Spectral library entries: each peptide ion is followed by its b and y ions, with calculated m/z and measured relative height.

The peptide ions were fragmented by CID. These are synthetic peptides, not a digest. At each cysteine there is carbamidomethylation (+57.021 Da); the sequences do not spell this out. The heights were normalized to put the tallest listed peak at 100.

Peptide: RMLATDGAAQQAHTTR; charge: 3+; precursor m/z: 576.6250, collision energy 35
175.119 4 y1+
201.120 1 b3++
257.640 17 y4++
276.167 14 y2+
288.149 3 b2+
293.159 7 y5++
344.676 3 b6++
357.188 5 y6++
373.187 11 b7++
377.214 50 y3+
401.233 8 b3+
408.705 25 b8++
421.217 13 y7++
444.224 25 b9++
456.736 28 y8++
472.270 14 b4+
492.254 7 y9++
508.253 16 b10++
514.273 80 y4+
520.765 70 y10++
572.282 4 b11++
585.310 75 y5+
607.801 20 b12++
628.803 3 y12++
664.321 4 y13++
676.330 41 b13++
688.345 57 b6+
713.369 79 y6+
720.863 5 y14++
726.854 25 b14++
745.366 45 b7+
777.378 12 b15++
786.383 14 y15++
816.403 100 b8+
841.427 41 y7+
887.440 58 b9+
912.465 14 y8+
983.502 1 y9+
1015.499 20 b10+
1040.523 3 y10+
1143.557 5 b11+
1214.595 13 b12+

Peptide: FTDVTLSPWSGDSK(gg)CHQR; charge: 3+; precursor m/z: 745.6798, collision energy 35
249.123 5 b2+
303.178 2 y2+
364.150 15 b3+
440.236 1 y3+
463.219 10 b4+
465.222 5 y6++
551.246 2 y8++
564.266 7 b5+
594.762 2 y9++
600.267 2 y4+
677.350 14 b6+
687.802 4 y10++
736.328 34 y11++
764.383 3 b7+
779.844 66 y12++
818.386 2 b14++
836.386 72 y13++
861.435 2 b8+
886.910 100 y14++
898.401 1 b15++
929.437 3 y6+
936.445 20 y15++
993.958 59 y16++
1030.960 2 b17++
1044.464 10 y7+
1101.485 1 y8+

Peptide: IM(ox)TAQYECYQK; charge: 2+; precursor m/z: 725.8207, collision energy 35
261.127 17 b2+
275.171 2 y2+
362.174 9 b3+
433.212 11 b4+
438.235 8 y3+
561.270 13 b5+
595.761 2 y9++
598.265 28 y4+
669.279 19 y10++
853.376 9 b7+
890.371 51 y6+
1013.407 6 b8+
1018.430 45 y7+
1089.467 30 y8+
1176.470 6 b9+
1190.515 100 y9+
1304.529 11 b10+

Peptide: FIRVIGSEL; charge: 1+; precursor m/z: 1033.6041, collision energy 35
417.261 22 b3+
516.329 12 b4+
518.282 4 y5+
617.350 3 y6+
629.413 8 b5+
686.435 7 b6+
773.467 21 b7+
886.536 5 y8+
902.509 100 b8+

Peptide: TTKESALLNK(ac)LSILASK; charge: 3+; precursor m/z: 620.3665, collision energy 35
230.624 1 b4++
234.145 10 y2+
305.182 17 y3+
331.198 3 b3+
366.237 2 y7++
418.266 23 y4+
422.742 4 b8++
451.289 6 y8++
460.240 4 b4+
479.764 6 b9++
508.311 35 y9++
531.350 16 y5+
547.272 10 b5+
564.817 100 b10++
656.914 5 y12++
664.875 11 b12++
700.430 3 y13++
721.417 10 b13++
731.466 76 y7+
764.951 6 y14++
777.959 20 b14++
813.477 31 b15++
828.998 10 y15++
844.477 18 b8+
856.993 18 b16++
901.572 12 y8+
958.520 3 b9+
1015.615 19 y9+
1128.699 3 y10+

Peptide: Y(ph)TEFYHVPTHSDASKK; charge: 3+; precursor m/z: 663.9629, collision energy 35
217.142 1 y4++
275.208 2 y2+
318.172 3 y6++
345.085 29 b2+
362.240 2 y3+
386.701 12 y7++
433.277 18 y4+
437.225 2 y8++
474.127 8 b3+
485.751 60 y9++
510.697 1 b7++
535.285 29 y10++
548.304 8 y5+
559.223 4 b8++
603.815 27 y11++
609.747 4 b9++
621.196 11 b4+
635.336 23 y6+
678.276 10 b10++
685.347 45 y12++
721.792 5 b11++
758.881 78 y13++
772.395 9 y7+
779.306 27 b12++
784.259 5 b5+
814.825 37 b13++
823.402 54 y14++
858.341 6 b14++
873.442 10 y8+
873.926 6 y15++
921.318 25 b6+
922.388 100 b15++
970.495 35 y9+
1020.386 55 b7+
1069.564 5 y10+
1218.487 2 b9+
1557.605 1 b12+

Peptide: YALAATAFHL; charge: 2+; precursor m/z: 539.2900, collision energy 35
235.108 49 b2+
269.161 7 y2+
348.192 38 b3+
416.229 19 y3+
419.229 35 b4+
422.240 29 y8++
457.758 2 y9++
473.743 38 b9++
487.266 32 y4+
490.266 35 b5+
588.314 64 y5+
591.314 11 b6+
659.351 100 y6+
662.351 10 b7+
730.388 90 y7+
809.419 4 b8+
843.472 87 y8+
914.509 5 y9+
946.478 5 b9+